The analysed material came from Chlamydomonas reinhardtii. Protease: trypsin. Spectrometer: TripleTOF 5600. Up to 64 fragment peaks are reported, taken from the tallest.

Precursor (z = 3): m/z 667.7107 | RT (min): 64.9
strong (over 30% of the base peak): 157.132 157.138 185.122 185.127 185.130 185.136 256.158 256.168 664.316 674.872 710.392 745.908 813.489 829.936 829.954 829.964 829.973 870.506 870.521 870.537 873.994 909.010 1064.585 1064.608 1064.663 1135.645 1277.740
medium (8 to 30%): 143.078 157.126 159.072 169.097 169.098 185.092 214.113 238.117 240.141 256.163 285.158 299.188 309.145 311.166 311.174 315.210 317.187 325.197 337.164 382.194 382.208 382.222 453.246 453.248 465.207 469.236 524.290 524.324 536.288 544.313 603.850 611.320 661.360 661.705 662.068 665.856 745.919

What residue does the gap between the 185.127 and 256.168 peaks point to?
Observed difference: 71.041. Matching residue: alanine (A). Residue mass: 71.037.

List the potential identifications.
LAASPAAAAAAAGHGAVVQLQR (99%)

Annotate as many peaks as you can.
| m/z | ion |
|---|---|
| 157.132 | a2 |
| 185.127 | b2 |
| 256.168 | b3 |
| 382.208 | internal-PAAAA |
| 453.246 | internal-PAAAAA |
| 524.290 | y10-NH3++ |
| 544.313 | y4 |
| 603.850 | y12++ |
| 661.705 | parent-H2O+++ |
| 674.872 | y14++ |
| 710.392 | y15++ |
| 745.908 | y16++ |
| 813.489 | y7 |
| 829.954 | y18++ |
| 870.521 | y8 |
| 909.010 | y20++ |
| 1064.585 | y10 |
| 1135.645 | y11 |